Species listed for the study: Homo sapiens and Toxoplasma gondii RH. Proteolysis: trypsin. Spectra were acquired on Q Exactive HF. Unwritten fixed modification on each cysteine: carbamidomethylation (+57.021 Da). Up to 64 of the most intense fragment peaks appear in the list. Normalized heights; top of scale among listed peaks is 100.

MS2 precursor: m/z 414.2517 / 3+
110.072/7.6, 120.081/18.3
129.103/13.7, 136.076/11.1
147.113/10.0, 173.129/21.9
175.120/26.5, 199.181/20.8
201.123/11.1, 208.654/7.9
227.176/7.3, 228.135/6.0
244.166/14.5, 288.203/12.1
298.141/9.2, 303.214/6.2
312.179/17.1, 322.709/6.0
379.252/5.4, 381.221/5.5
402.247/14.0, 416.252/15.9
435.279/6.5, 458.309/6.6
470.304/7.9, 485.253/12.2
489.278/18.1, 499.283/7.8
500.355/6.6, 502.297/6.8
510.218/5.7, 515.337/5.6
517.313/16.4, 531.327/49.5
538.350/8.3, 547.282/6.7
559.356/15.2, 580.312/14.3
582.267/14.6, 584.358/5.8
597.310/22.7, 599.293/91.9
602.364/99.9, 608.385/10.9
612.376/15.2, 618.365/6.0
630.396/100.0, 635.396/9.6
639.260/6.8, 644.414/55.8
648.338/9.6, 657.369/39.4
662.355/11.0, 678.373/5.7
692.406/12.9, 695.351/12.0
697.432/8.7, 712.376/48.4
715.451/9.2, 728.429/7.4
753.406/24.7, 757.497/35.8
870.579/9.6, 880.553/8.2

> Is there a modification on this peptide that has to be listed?
No, none.

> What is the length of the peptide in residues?
10 residues long.

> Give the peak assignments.
y1: 175.120
y2: 303.214
y3^2+: 208.654
y4: 531.327
y5: 644.414
y5^2+: 322.709
y6: 757.497
y6^2+: 379.252
y7: 870.579
b5-NH3: 580.312
b6-H2O: 692.406

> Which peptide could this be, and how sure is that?
#1 NQQLLLDLKR - firm